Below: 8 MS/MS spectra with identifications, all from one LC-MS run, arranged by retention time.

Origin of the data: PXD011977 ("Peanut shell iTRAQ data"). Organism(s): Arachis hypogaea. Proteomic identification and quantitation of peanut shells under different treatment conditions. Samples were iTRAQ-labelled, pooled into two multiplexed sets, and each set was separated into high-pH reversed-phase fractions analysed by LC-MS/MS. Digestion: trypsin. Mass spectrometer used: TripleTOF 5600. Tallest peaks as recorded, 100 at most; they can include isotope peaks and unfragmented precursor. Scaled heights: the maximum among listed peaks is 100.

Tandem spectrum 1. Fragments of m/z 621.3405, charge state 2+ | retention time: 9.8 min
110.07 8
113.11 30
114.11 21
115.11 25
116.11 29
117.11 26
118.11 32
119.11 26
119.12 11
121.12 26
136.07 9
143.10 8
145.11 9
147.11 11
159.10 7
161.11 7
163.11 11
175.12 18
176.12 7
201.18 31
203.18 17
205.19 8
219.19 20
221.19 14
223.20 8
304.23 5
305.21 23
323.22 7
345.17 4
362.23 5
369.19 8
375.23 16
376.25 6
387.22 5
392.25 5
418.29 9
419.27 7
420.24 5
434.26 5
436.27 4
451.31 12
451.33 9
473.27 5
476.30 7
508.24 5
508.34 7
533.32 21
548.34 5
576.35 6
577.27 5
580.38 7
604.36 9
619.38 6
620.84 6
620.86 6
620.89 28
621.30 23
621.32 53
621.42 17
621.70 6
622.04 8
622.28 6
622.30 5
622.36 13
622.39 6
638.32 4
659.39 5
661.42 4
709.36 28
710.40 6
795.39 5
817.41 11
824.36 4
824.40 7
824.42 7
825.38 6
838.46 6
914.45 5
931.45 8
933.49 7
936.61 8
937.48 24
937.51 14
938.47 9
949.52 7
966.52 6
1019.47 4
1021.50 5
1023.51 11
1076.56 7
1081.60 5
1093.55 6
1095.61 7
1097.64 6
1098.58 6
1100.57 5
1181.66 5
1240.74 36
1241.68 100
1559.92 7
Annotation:
ion	m/z
y1	175.12
y5	638.32
y6	709.36
y7	824.40
b1	418.29
b2	533.32
b3	604.36
b5	838.46
b6	966.52
a3	576.35
precursor	1241.68
imm Y	136.07
reporter	113.11
reporter	114.11
reporter	115.11
reporter	116.11
reporter	117.11
reporter	118.11
reporter	119.11
reporter	119.12
reporter	121.12
Best candidate: [+304.2054]-IDAYAQTR
Conf.: probable, 90%
PTMs: an iTRAQ 8-plex tag on the N-terminus; Molecular formula: C47[13C]7H88N15[15N]O17; Error: -4.4 ppm; Bond coverage: 6 of 7; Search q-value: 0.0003; Residues whose order the peaks leave open: Y4-A5

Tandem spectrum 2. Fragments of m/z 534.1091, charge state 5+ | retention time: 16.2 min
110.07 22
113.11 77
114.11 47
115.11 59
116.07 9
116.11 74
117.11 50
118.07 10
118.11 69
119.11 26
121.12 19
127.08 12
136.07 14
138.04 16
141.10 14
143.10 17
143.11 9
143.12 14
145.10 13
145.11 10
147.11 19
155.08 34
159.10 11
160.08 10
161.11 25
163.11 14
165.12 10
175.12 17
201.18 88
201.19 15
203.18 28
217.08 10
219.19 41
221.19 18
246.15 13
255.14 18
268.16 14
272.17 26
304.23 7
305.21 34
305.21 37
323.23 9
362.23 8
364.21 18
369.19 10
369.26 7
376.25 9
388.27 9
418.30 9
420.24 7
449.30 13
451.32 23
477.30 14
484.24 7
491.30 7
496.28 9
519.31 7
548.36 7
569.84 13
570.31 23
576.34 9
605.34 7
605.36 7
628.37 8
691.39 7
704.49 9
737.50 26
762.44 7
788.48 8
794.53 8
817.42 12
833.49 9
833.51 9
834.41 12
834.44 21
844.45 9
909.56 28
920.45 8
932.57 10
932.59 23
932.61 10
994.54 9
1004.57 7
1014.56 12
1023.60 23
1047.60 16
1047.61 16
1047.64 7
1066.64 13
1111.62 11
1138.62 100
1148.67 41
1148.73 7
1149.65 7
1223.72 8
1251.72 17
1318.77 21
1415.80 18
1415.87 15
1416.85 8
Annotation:
ion	m/z
y1	175.12
y2	272.17
y4	833.51
y5	932.59
y6	1047.61
y7	1148.67
y9	1318.77
y10	1415.80
b1	737.50
b1++	369.26
b2	794.53
b3	909.56
b4	1023.60
b5	1138.62
b6	1251.72
y2-NH3	255.14
a6	1223.72
int(LPG)	268.16
cleaved tag	305.21
reporter	113.11
reporter	114.11
reporter	115.11
reporter	116.11
reporter	117.11
reporter	118.11
reporter	119.11
reporter	121.12
Best candidate: [+304.2054]-K[+304.2054]GDNDLPGLTDVEK[+304.2054]PR
Conf.: confident, 99%
PTMs: an iTRAQ 8-plex tag on the N-terminus, an iTRAQ 8-plex tag on K1 and an iTRAQ 8-plex tag on K14; Molecular formula: C95[13C]21H196N31[15N]3O36; Error: -2.8 ppm; Bond coverage: 13 of 15; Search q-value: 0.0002; Residues whose order the peaks leave open: G8-L9, E13-K14

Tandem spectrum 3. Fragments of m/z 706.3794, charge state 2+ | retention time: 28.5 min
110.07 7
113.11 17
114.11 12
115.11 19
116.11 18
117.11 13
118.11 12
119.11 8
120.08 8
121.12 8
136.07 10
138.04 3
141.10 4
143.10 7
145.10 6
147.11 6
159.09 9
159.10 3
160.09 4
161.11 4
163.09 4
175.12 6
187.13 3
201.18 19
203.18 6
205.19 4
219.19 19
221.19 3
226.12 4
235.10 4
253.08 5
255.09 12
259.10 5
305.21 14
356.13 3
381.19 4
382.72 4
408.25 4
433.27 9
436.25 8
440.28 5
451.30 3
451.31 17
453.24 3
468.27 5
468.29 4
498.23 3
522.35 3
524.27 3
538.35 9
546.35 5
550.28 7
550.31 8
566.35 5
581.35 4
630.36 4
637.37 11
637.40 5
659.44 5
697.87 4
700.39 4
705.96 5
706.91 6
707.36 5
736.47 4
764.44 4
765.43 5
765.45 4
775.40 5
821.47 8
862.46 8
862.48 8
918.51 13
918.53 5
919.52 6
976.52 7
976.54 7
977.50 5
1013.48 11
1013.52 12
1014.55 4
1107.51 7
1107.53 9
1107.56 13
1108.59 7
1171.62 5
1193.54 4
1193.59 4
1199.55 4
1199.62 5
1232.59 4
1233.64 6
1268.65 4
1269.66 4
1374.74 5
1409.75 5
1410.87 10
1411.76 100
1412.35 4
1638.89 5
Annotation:
ion	m/z
y1	175.12
y4	524.27
y7	862.46
b1	436.25
b4	775.40
a1	408.25
precursor-NH3++	697.87
cleaved tag	305.21
reporter	113.11
reporter	114.11
reporter	115.11
reporter	116.11
reporter	117.11
reporter	118.11
reporter	119.11
reporter	121.12
Best candidate: [+304.2054]-MNPQLAFMR
Conf.: probable, 90%
PTMs: an iTRAQ 8-plex tag on the N-terminus; Molecular formula: C55[13C]7H102N17[15N]O15S2; Error: +1.7 ppm; Bond coverage: 5 of 8; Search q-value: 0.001; Residues whose order the peaks leave open: P3-Q4, A6-M8

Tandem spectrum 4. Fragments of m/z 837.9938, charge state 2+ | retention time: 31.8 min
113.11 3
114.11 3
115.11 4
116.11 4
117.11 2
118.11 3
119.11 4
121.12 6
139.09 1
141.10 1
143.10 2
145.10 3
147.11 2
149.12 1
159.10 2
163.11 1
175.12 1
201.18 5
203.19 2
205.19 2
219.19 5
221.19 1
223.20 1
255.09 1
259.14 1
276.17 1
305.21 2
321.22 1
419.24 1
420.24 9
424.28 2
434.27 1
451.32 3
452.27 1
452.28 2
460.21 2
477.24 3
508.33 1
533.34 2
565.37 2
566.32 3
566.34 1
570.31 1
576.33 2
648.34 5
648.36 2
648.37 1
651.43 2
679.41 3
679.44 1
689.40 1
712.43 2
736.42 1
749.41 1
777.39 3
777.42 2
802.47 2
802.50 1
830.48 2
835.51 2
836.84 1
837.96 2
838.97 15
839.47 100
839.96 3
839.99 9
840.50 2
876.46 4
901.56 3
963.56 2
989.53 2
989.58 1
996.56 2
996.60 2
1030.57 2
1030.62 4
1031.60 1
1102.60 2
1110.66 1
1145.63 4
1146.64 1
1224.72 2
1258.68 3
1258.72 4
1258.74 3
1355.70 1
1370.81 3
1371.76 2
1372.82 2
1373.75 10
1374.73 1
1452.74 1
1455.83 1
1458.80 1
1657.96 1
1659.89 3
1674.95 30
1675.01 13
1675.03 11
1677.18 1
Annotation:
ion	m/z
y1	451.32
y4	712.43
y7	996.56
b1	452.28
b2	566.32
b3	679.41
b4	736.42
b5	835.51
b6	963.56
a1	424.28
cleaved tag	305.21
reporter	113.11
reporter	114.11
reporter	115.11
reporter	116.11
reporter	117.11
reporter	118.11
reporter	119.11
reporter	121.12
Best candidate: [+304.2054]-FNIGVQFGGK[+304.2054]
Conf.: probable, 90%
PTMs: an iTRAQ 8-plex tag on the N-terminus and an iTRAQ 8-plex tag on K10; Molecular formula: C64[13C]14H123N19[15N]2O19; Error: +1.0 ppm; Bond coverage: 7 of 9; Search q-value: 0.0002; Residues whose order the peaks leave open: F7-G9

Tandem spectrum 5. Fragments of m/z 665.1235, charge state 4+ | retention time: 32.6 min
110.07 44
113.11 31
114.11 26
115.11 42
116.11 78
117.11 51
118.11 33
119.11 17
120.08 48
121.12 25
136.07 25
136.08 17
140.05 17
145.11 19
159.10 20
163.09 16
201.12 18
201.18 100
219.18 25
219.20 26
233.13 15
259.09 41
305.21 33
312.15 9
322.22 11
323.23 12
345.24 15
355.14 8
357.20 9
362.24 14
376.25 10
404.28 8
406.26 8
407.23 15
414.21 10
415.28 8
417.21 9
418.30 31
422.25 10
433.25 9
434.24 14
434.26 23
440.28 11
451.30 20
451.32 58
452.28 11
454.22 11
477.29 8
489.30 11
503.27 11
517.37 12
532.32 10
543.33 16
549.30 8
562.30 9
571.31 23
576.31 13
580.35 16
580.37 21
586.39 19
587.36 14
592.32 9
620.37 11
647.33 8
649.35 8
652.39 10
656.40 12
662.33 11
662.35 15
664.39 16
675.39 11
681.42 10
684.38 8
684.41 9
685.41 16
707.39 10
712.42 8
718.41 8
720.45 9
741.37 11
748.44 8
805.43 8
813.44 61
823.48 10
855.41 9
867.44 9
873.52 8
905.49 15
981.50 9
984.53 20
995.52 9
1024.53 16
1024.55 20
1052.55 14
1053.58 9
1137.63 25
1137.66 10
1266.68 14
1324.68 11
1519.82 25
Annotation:
ion	m/z
y1	451.32
y2	580.37
b1	434.26
b2	571.31
b3	684.41
b4	813.44
b4++	407.23
b6	1024.53
b7	1137.63
b8	1266.68
b9++	662.35
b11-H2O	1519.82
a1	406.26
a2	543.33
a3	656.40
imm H	110.07
reporter	113.11
reporter	114.11
reporter	115.11
reporter	116.11
reporter	117.11
reporter	118.11
reporter	119.11
reporter	121.12
Best candidate: [+304.2054]-EHLEPNLEGLTVEQAIEK[+304.2054]
Conf.: probable, 90%
PTMs: an iTRAQ 8-plex tag on the N-terminus and an iTRAQ 8-plex tag on K18; Molecular formula: C103[13C]14H193N29[15N]2O38; Error: +4.4 ppm; Bond coverage: 10 of 17; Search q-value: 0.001; Residues whose order the peaks leave open: P5-N6, L10-I16

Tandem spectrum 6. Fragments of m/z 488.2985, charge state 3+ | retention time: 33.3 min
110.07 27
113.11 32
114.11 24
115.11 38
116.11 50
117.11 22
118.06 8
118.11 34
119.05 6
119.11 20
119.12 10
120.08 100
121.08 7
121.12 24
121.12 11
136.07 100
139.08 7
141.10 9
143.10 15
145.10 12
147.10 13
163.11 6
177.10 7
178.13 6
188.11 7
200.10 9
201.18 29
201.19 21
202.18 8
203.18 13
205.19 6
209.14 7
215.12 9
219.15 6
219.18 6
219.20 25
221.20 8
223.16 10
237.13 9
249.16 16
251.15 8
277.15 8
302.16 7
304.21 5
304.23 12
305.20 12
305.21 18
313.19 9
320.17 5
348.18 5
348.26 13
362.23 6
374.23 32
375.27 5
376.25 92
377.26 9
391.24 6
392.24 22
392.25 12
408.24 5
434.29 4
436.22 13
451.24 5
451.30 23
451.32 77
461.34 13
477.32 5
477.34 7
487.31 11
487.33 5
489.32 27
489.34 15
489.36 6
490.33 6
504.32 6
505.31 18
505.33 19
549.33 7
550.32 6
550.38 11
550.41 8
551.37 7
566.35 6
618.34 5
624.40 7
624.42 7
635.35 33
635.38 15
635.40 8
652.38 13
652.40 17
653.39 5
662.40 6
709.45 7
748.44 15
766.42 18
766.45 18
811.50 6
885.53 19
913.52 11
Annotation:
ion	m/z
y1	451.32
y2	550.38
y5	811.50
b1	392.24
b2	505.33
b3	652.40
b5	766.45
b6	913.52
y1-NH3	434.29
b5-H2O	748.44
a2	477.34
a3	624.40
a6	885.53
reporter	113.11
reporter	114.11
reporter	115.11
reporter	116.11
reporter	117.11
reporter	118.11
reporter	119.11
reporter	119.12
reporter	121.12
Best candidate: [+304.2054]-SLFGGFVK[+304.2054]
Conf.: confident, 99%
PTMs: an iTRAQ 8-plex tag on the N-terminus and an iTRAQ 8-plex tag on K8; Molecular formula: C56[13C]14H111N15[15N]2O16; Error: -4.7 ppm; Bond coverage: 6 of 7; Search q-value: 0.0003; Residues whose order the peaks leave open: none

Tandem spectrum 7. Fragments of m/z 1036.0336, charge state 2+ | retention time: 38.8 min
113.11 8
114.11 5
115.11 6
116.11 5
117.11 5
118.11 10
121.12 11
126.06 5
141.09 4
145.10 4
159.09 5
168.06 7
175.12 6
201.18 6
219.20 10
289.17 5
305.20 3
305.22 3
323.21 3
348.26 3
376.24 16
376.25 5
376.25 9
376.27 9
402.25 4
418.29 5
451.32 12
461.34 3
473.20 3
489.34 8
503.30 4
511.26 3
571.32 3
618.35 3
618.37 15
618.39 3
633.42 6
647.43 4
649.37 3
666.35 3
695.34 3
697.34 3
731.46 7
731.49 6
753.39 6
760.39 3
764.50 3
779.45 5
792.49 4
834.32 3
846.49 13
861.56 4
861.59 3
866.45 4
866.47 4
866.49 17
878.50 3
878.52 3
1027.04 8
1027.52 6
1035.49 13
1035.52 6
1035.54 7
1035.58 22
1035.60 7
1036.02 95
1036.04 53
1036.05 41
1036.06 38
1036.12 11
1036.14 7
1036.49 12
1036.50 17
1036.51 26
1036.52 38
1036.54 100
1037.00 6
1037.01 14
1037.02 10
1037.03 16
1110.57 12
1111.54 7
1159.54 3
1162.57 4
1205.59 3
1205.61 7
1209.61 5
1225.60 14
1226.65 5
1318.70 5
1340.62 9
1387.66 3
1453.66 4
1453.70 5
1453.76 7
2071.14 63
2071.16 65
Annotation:
ion	m/z
y1	175.12
y2	289.17
y4	503.30
y5	666.35
y6	753.39
y7	866.47
y12	1453.66
b1	376.25
b3	618.37
b4	731.46
b5	846.49
b8	1205.59
b10-H2O	1387.66
a1	348.26
a2	461.34
precursor-H2O++	1027.04
precursor-NH3++	1027.52
precursor++	1036.02
reporter	113.11
reporter	114.11
reporter	115.11
reporter	116.11
reporter	117.11
reporter	118.11
reporter	121.12
Best candidate: [+304.2054]-ALELDDEDISYLTNR
Conf.: confident, 99%
PTMs: an iTRAQ 8-plex tag on the N-terminus; Molecular formula: C82[13C]7H143N22[15N]O33; Error: +5.0 ppm; Bond coverage: 10 of 14; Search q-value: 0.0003; Residues whose order the peaks leave open: L2-E3, D6-D8, L12-T13

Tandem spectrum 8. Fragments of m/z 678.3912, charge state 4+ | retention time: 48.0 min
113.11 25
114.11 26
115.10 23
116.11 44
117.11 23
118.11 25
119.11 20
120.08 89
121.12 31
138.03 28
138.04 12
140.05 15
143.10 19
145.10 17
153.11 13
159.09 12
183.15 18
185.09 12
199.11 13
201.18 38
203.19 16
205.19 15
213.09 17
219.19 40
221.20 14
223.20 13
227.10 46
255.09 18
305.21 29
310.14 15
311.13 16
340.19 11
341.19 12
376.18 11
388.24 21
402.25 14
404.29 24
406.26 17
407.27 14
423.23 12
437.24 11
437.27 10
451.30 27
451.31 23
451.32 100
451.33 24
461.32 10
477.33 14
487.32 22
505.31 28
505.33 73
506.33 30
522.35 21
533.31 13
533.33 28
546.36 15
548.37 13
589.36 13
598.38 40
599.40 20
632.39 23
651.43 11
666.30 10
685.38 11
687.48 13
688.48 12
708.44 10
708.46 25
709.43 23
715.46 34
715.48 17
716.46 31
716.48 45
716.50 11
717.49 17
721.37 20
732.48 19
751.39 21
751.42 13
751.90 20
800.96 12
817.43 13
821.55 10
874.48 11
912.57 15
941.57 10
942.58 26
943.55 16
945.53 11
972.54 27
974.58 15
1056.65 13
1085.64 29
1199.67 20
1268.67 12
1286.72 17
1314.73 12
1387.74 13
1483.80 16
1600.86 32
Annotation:
ion	m/z
y1	451.32
y3	651.43
y4	708.46
y5	821.55
b1	461.32
b5++	437.24
b6	972.54
b7	1085.64
b8	1199.67
b9	1286.72
b10	1387.74
b11++	751.39
b12	1600.86
b13++	874.48
b9-H2O	1268.67
b10-H2O++	685.38
b11-H2O	1483.80
cleaved tag	305.21
reporter	113.11
reporter	114.11
reporter	115.10
reporter	116.11
reporter	117.11
reporter	118.11
reporter	119.11
reporter	121.12
Best candidate: [+304.2054]-RDEAPVINSTNVFAALGSLK[+304.2054]
Conf.: confident, 99%
PTMs: an iTRAQ 8-plex tag on the N-terminus and an iTRAQ 8-plex tag on K20; Molecular formula: C106[13C]14H200N32[15N]2O36; Error: +3.0 ppm; Bond coverage: 14 of 19; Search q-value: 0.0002; Residues whose order the peaks leave open: D2-P5, S18-L19